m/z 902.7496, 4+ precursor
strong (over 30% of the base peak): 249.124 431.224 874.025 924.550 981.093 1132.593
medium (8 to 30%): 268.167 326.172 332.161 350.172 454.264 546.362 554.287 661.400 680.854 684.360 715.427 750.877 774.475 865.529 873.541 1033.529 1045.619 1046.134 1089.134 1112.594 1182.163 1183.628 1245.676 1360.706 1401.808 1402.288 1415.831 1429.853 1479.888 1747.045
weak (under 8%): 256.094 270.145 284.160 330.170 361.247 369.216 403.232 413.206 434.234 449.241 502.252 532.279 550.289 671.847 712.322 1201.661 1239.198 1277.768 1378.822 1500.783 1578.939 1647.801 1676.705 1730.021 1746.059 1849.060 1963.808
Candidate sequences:
  TFTVTEKPEVIDASELTPAVTTYKLVIN(deam)GKTLK - near certain, 99%
Elemental formula: C164H271N37O53; Precursor error: +1.2 ppm; Intensity explained: 70%; Protein: Immunoglobulin G-binding protein G (spg, P06654); Location: 277-309; Measured neutral mass: 3606.969 Da; Residues the ladder does not order: T1-F2, E6-E9, P18-A19, T22-L25, I27-N28, G29-K30, T31-K33
Fragment annotation: 361.247 is y3+; 546.362 is y5+; 774.475 is y7+; 873.541 is y8+; 1378.822 is y12+; 1479.888 is y13+; 1578.939 is y14+; 1747.045 is y16+; 874.025 is y16++; 924.550 is y17++; 981.093 is y18++; 1045.619 is y19++; 1089.134 is y20++; 1182.163 is y22++; 249.124 is b2+; 350.172 is b3+; 449.241 is b4+; 550.289 is b5+; 1033.529 is b9+; 1132.593 is b10+; 1245.676 is b11+; 1360.706 is b12+; 680.854 is b12++; 1647.801 is b15+; 1730.021 is y16-NH3+; 332.161 is b3-H2O+; 532.279 is b5-H2O+; 671.847 is b12-H2O++; 750.877 is b14-H2O++; 268.167 is internal-PAV; 270.145 is internal-TPA; 326.172 is internal-PEV; 330.170 is internal-VTE; 369.216 is internal-TPAV; 454.264 is internal-KPEV; 554.287 is internal-PEVID

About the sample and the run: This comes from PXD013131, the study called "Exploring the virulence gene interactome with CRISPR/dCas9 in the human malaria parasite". Sample organism: Plasmodium falciparum 3D7. Experimental condition: strain: 3D7. enzyme=trypsin. Data were collected with HCD fragmentation on Q Exactive HF-X.